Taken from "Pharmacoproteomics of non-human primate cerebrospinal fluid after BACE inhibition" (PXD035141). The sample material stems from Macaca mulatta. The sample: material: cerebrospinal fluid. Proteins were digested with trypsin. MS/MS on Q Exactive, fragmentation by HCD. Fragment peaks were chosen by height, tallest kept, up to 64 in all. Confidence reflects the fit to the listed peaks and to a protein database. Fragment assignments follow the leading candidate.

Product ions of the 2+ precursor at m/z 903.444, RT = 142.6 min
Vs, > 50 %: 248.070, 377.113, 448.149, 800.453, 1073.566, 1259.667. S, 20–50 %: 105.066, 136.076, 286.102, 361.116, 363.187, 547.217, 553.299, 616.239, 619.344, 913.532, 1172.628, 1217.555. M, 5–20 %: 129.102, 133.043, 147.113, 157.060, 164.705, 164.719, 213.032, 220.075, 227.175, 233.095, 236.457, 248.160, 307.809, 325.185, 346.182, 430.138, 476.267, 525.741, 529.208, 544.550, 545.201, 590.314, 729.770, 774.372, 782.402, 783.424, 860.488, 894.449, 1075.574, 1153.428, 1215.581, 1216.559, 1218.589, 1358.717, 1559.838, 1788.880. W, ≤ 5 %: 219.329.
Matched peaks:
  147.113 y(1)
  248.160 y(2)
  363.187 y(3)
  476.267 y(4)
  590.314 y(5)
  800.453 y(7)
  913.532 y(8)
  1073.566 y(9)
  1172.628 y(10)
  1259.667 y(11)
  1358.717 y(12)
  248.070 b(2)
  377.113 b(3)
  448.149 b(4)
  547.217 b(5)
  1216.559 b(11)
  129.102 y(1)-H2O
  783.424 y(7)-NH3
  430.138 b(4)-H2O
  529.208 b(5)-H2O
  616.239 b(6)-H2O
  220.075 a(2)
  325.185 int PLN
  361.116 int C(cam)EA
  553.299 int PLNLD
  133.043 imm C(cam)
Best hit: SC(cam)EAVSVC(cam)LPLNLDTK, probability 0.99
Molecular formula: C75H128N20O27S2
Explained intensity: 73%
Bonds covered: 13 of 15
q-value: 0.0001